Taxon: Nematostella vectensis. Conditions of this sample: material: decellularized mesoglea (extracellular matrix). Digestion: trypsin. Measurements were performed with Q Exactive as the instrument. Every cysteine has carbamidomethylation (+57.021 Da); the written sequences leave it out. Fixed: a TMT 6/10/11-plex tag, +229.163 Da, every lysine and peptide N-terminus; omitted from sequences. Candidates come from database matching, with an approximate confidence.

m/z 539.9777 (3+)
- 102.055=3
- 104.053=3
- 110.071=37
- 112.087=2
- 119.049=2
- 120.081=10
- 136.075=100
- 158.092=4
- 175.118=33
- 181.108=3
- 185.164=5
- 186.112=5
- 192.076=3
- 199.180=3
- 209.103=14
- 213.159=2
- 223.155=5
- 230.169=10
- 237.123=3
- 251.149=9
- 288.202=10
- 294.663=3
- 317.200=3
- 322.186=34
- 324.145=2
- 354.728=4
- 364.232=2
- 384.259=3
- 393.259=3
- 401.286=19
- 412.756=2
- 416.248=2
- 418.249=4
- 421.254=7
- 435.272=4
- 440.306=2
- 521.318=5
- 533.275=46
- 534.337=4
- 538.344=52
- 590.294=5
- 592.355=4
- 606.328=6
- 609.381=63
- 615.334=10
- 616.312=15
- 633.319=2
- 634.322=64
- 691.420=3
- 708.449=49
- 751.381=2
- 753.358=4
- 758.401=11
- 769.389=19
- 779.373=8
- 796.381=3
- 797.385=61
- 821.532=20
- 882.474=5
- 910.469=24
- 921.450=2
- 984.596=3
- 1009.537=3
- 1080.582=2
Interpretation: STDTYLVAHLIR 0.99
PTMs: only the fixed ones | Calculated mass: 1616.9089 Da | Error: +1.5 ppm | Bond coverage: 11 of 11 | Organism: Nematostella vectensis | Observed mass: 1616.911 Da | Residues the ladder does not order: none
Peak annotations:
- 102.055=3 none
- 104.053=3 none
- 110.071=37 immonium H
- 112.087=2 immonium R-NH3
- 119.049=2 none
- 120.081=10 none
- 136.075=100 immonium Y
- 158.092=4 y1-NH3
- 175.118=33 y1
- 181.108=3 AH-CO internal
- 185.164=5 LV-CO internal
- 186.112=5 none
- 192.076=3 none
- 199.180=3 none
- 209.103=14 AH internal
- 213.159=2 LV internal
- 223.155=5 HL-CO internal
- 230.169=10 cleaved tag
- 237.123=3 none
- 251.149=9 HL internal
- 288.202=10 y2
- 294.663=3 none
- 317.200=3 b1
- 322.186=34 AHL internal
- 324.145=2 none
- 354.728=4 y6^2
- 364.232=2 HLI internal
- 384.259=3 y3-NH3
- 393.259=3 none
- 401.286=19 y3
- 412.756=2 none
- 416.248=2 none
- 418.249=4 b2
- 421.254=7 LVAH internal
- 435.272=4 AHLI internal
- 440.306=2 none
- 521.318=5 y4-NH3
- 533.275=46 b3
- 534.337=4 none
- 538.344=52 y4
- 590.294=5 none
- 592.355=4 y5-NH3
- 606.328=6 a4
- 609.381=63 y5
- 615.334=10 none
- 616.312=15 b4-H2O
- 633.319=2 none
- 634.322=64 b4
- 691.420=3 y6-NH3
- 708.449=49 y6
- 751.381=2 none
- 753.358=4 none
- 758.401=11 none
- 769.389=19 a5
- 779.373=8 b5-H2O
- 796.381=3 none
- 797.385=61 b5
- 821.532=20 y7
- 882.474=5 a6
- 910.469=24 b6
- 921.450=2 none
- 984.596=3 y8
- 1009.537=3 b7
- 1080.582=2 b8